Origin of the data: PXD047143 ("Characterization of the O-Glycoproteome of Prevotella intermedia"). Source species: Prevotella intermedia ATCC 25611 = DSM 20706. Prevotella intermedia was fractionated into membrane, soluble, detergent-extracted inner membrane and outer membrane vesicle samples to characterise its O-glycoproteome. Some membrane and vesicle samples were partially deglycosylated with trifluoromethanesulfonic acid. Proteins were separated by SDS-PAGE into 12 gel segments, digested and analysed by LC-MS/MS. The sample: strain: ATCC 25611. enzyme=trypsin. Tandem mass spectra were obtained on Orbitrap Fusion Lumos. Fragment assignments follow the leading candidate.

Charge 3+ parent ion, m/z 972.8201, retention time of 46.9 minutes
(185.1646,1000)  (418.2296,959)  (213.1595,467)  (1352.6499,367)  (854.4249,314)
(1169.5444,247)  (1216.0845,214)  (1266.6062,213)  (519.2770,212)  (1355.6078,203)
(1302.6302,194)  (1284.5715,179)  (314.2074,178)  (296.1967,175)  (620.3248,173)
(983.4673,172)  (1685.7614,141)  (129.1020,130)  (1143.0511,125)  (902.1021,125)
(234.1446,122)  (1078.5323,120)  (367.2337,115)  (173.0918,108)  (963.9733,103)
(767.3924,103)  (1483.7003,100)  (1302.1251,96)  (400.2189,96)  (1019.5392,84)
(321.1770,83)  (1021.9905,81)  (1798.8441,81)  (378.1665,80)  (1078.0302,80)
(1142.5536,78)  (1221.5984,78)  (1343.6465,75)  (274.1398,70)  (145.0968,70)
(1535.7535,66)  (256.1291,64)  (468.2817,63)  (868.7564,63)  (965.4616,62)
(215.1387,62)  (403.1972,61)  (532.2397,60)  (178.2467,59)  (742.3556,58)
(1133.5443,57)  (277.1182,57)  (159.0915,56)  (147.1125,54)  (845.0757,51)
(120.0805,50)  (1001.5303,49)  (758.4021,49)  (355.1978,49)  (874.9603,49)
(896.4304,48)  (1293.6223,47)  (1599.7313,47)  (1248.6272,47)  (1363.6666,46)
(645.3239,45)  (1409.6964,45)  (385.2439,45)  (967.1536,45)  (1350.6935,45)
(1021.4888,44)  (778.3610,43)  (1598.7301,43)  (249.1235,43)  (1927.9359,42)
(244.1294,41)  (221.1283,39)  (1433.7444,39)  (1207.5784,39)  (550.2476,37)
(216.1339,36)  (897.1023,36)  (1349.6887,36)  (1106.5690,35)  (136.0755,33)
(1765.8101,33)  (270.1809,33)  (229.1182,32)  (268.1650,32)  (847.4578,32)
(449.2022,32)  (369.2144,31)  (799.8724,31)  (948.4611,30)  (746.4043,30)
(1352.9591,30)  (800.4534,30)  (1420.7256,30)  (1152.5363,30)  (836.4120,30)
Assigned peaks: 147.1125 [y1], 234.1446 [y2], 321.1770 [y3], 418.2296 [y4], 519.2770 [y5], 620.3248 [y6], 767.3924 [y7], 854.4249 [y8], 983.4673 [y9], 1169.5444 [y10], 1284.5715 [y11], 1355.6078 [y12], 1483.7003 [y13], 742.3556 [y13^2], 1598.7301 [y14], 799.8724 [y14^2], 1685.7614 [y15], 1798.8441 [y16], 963.9733 [y17^2], 1021.4888 [y18^2], 1078.0302 [y19^2], 1142.5536 [y20^2], 1216.0845 [y21^2], 1266.6062 [y22^2], 1302.1251 [y23^2], 1352.6499 [y24^2], 902.1021 [y24^3], 213.1595 [b2], 314.2074 [b3], 385.2439 [b4], 1433.7444 [b13], 129.1020 [y1-H2O], 216.1339 [y2-H2O], 400.2189 [y4-H2O], 836.4120 [y8-H2O], 965.4616 [y9-H2O], 1133.5443 [y20-H2O^2], 1207.5784 [y21-NH3^2], 1293.6223 [y23-NH3^2], 1343.6465 [y24-H2O^2], 296.1967 [b3-H2O], 367.2337 [b4-H2O], 468.2817 [b5-H2O], 185.1646 [a2], 967.1536 [precursor-NH3^3], 145.0968 [int. TA-CO], 173.0918 [int. TA], 215.1387 [int. IT], 221.1283 [int. TF-CO], 229.1182 [int. LD], 244.1294 [int. DK], 249.1235 [int. TF], 256.1291 [int. TAT-H2O], 274.1398 [int. TAT], 277.1182 [int. FE], 378.1665 [int. TFE], 449.2022 [int. ATFE], 120.0805 [F immonium], 159.0915 [W immonium], 1021.9905 [y18^2 13C], 1078.5323 [y19^2 13C], 1143.0511 [y20^2 13C], 1302.6302 [y23^2 13C], 1599.7313 [y14 13C]
Top hit: VITATFELDKLSDKADWESFTTPSSK (99%)
Modifications: none; Formula: C131H202N30O45; Calculated monoisotopic mass: 2915.4440 Da; Precursor error: -1.9 ppm; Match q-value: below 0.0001; Measured neutral mass: 2915.438 Da